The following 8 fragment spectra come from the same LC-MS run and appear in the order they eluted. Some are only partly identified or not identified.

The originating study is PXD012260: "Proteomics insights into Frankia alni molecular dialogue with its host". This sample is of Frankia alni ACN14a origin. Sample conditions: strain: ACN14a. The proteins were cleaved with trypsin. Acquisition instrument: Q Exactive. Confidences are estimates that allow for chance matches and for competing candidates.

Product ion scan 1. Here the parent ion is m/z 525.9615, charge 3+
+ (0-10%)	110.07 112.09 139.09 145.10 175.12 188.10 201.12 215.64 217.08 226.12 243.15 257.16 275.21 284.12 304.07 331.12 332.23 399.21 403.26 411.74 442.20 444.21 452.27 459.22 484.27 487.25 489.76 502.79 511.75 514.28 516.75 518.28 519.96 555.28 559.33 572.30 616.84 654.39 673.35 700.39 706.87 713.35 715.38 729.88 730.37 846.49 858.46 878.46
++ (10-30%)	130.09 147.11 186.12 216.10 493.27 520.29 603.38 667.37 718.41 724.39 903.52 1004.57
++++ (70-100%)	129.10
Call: not identified

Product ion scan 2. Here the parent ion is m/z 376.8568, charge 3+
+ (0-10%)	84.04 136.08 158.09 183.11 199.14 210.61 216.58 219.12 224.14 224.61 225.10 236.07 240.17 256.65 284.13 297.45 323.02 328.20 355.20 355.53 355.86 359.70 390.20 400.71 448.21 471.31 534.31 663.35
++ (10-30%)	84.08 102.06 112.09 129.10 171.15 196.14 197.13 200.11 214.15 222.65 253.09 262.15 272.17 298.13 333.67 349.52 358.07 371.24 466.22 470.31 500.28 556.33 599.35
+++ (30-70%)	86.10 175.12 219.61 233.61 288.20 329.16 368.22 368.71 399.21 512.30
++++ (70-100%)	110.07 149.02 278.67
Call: no confident match

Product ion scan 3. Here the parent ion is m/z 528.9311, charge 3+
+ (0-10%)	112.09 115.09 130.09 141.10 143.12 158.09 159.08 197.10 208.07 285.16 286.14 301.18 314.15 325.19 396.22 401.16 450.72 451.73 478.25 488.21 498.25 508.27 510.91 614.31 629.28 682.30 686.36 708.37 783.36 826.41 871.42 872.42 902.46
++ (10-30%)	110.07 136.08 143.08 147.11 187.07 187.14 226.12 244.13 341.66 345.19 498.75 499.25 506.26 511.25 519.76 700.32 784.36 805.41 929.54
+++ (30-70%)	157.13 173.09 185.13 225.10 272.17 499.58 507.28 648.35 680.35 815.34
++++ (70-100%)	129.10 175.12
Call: none found

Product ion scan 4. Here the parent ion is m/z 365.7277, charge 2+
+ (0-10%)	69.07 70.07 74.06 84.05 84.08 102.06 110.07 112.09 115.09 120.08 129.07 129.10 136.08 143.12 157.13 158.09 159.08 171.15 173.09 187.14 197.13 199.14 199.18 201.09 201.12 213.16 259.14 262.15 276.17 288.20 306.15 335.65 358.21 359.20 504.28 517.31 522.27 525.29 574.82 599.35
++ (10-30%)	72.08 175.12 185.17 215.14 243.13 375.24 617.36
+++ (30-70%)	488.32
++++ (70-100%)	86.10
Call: no reliable match

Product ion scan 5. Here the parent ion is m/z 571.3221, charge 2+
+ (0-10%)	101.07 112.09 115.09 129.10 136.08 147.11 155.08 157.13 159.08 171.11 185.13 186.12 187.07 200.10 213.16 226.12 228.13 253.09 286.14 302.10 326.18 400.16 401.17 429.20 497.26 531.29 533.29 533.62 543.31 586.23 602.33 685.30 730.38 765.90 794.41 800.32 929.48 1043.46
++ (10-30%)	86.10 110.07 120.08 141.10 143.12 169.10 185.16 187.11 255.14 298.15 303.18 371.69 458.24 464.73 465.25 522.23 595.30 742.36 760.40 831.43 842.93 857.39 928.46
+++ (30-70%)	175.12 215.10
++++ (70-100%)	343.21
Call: IVPAGTALDGAR picked at isotope +1
Est. probability: 0.85
Other candidates: anything else (confidence 0.15)
PTMs: none | Formula: C49H85N15O16 | Explained intensity: 19% | Bond coverage: 7 of 11 | Residues the ladder does not order: I1-V2, G5-T6, L8-D9, G10-A11
Fragment assignments: 175.12 y1+, 303.18 y3+, 531.29 y5+, 602.33 y6+, 760.40 y8+, 831.43 y9+, 213.16 b2+, 185.16 a2+, 86.10 immonium L/I, 112.09 immonium R-NH3

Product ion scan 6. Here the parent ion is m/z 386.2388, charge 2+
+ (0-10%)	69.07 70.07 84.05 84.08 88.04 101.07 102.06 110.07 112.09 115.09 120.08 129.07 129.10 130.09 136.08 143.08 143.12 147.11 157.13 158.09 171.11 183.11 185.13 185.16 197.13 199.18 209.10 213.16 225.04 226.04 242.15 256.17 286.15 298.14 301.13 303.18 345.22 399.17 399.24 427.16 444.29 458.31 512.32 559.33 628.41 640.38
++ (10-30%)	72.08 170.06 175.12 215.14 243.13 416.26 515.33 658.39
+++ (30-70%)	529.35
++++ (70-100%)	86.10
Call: IELGLAR
Est. probability: 0.65
Other candidates: IEAAVLR (confidence 0.10); anything else (confidence 0.25)
Fragment assignments under the best match: 175.12 y1+, 416.26 y4+, 529.35 y5+, 658.39 y6+, 243.13 b2+, 158.09 y1-NH3+, 399.24 y4-NH3+, 512.32 y5-NH3+, 640.38 y6-H2O+, 215.14 a2+, 143.12 LG-CO internal, 157.13 LA-CO internal, 171.11 LG internal, 185.13 LA internal, 242.15 GLA internal, 84.05 immonium E-H2O, 86.10 immonium L/I, 102.06 immonium E, 112.09 immonium R-NH3
Another precursor seems to contribute: AALAVGLR [z=2] - 143.08 b2+, 256.17 b3+, 345.22 y3+, 444.29 y4+, 515.33 y5+, 628.41 y6+

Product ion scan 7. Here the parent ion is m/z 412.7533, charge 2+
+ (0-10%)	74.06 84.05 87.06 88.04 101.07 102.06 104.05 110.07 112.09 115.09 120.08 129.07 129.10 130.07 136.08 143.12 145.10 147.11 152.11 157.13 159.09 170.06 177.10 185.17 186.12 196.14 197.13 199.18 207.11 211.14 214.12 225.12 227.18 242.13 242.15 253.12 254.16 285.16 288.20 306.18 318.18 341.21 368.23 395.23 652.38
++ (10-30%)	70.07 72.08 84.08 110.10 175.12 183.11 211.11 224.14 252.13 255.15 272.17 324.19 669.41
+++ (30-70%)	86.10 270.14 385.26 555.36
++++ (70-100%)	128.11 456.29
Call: no reliable match

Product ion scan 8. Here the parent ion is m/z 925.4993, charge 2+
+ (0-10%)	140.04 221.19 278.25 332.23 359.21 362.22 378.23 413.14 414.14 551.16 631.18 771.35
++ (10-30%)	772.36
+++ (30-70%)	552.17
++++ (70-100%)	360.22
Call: unidentified